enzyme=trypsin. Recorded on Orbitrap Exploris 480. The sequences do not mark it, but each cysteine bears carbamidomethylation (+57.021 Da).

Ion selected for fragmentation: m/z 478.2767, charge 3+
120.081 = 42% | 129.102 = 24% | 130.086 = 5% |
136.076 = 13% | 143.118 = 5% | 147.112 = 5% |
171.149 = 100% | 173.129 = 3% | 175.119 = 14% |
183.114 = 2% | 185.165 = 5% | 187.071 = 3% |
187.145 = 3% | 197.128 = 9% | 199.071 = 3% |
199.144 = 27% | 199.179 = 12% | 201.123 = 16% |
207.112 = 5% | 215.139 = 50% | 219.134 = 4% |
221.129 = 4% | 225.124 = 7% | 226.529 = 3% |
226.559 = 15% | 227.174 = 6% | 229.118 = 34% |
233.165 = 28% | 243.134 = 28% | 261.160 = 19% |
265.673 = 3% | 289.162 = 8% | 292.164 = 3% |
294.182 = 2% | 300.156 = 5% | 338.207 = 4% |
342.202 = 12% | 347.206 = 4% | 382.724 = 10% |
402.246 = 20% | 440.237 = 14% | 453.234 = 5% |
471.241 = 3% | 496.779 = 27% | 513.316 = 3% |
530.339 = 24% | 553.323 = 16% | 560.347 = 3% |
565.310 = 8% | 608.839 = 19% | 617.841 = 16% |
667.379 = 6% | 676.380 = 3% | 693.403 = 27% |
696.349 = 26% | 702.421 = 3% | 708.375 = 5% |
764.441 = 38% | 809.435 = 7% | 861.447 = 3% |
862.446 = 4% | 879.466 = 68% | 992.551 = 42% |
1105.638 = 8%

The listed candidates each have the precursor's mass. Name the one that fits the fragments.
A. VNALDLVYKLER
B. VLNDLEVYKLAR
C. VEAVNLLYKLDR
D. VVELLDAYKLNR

D. b and y ions matched to peaks: 2 for A, 2 for B, 4 for C and 18 for D.

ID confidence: 99%
Fragment ions: 136.076 imm. Y, 171.149 a(2), 175.119 y(1), 187.071 internal DA, 199.144 b(2), 199.179 internal LL-CO, 201.123 internal VE-CO, 215.139 internal EL-CO, 225.124 internal EL-H2O, 227.174 internal LL, 229.118 internal VE, 243.134 internal EL, 265.673 y(4)^2+, 289.162 y(2), 292.164 internal YK, 300.156 internal LDA, 342.202 internal VEL, 347.206 y(5)^2+, 382.724 y(6)^2+, 402.246 y(3), 440.237 y(7)^2+, 471.241 internal ELLD, 496.779 y(8)^2+, 513.316 y(4)-NH3, 530.339 y(4), 553.323 y(9)^2+, 608.839 y(10)-H2O^2+, 617.841 y(10)^2+, 667.379 y(11)^2+, 676.380 y(5)-NH3, 693.403 y(5), 764.441 y(6), 862.446 y(7)-NH3, 879.466 y(7), 992.551 y(8), 1105.638 y(9)